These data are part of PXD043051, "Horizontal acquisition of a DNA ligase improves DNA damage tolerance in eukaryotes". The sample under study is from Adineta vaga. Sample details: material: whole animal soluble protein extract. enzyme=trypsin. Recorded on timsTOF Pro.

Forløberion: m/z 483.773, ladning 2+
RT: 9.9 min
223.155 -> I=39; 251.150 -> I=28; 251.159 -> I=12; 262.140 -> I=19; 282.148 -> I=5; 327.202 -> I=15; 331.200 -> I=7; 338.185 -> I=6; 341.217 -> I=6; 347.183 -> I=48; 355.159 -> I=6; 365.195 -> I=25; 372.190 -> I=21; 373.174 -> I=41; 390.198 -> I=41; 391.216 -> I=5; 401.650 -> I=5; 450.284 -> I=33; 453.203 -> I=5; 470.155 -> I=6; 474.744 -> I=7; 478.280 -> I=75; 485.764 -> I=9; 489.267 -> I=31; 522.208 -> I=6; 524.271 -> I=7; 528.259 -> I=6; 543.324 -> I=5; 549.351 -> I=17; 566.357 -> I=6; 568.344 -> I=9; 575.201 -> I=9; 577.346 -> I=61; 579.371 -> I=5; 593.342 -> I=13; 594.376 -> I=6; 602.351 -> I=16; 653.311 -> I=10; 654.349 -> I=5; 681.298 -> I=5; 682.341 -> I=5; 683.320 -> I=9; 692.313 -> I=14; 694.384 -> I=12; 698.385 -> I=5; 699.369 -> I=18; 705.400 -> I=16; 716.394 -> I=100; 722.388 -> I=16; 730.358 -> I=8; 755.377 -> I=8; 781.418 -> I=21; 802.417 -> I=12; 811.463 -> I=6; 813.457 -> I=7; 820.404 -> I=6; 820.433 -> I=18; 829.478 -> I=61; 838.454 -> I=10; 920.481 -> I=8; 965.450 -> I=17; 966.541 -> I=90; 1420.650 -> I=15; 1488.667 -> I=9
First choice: HINIVQDK
ID confidence: near certain
Alternative assignments: none in contention
PTMs: none | Elemental formula: C42H71N13O13 | Calculated mass: 965.5294 Da | Cleavages seen: 7 of 7 | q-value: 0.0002 | Neutral mass: 965.531 Da
Fragment annotation: 223.155 a2, 251.150 b2, 262.140 y2, 327.202 internal NIV, 341.217 internal INI, 347.183 b3-18, 365.195 b3, 372.190 y3-18, 373.174 y3-17, 390.198 y3, 450.284 a4, 478.280 b4, 489.267 y4, 549.351 a5, 577.346 b5, 602.351 y5, 698.385 y6-18, 699.369 y6-17, 705.400 b6, 716.394 y6, 802.417 b7-18, 811.463 y7-18, 820.433 b7, 829.478 y7, 966.541 precursor